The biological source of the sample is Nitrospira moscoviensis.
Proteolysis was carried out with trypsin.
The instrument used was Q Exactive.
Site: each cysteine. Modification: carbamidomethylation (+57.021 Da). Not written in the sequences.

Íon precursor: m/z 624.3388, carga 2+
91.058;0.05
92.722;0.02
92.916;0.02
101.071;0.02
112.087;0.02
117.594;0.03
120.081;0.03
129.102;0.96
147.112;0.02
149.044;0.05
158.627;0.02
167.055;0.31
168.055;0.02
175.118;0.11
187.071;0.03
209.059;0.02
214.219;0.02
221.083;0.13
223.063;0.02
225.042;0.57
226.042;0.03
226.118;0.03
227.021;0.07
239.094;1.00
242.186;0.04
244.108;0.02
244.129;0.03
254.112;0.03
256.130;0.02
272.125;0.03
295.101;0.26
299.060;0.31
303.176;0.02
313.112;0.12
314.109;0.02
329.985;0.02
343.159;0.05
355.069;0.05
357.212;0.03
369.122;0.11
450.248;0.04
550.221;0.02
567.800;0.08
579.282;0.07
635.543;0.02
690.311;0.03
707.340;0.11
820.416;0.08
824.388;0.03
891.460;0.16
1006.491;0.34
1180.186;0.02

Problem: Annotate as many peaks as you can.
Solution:
101.071: Imm-Q
112.087: Imm-R-NH3
120.081: Imm-F
175.118: y1+
242.186: b2+
303.176: y2+
357.212: b3+
450.248: y3+
567.800: y9++
579.282: y4+
690.311: y5-NH3+
707.340: y5+
820.416: y6+
891.460: y7+
1006.491: y8+

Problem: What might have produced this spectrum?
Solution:
* LKDALQEFQR | high, 99%

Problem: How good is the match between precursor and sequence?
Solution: That is an error of -3.2 ppm, since the calculated m/z is 624.3408.

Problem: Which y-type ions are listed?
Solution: y1, y2, y3, y4, y5, y6, y7, y8 and y9.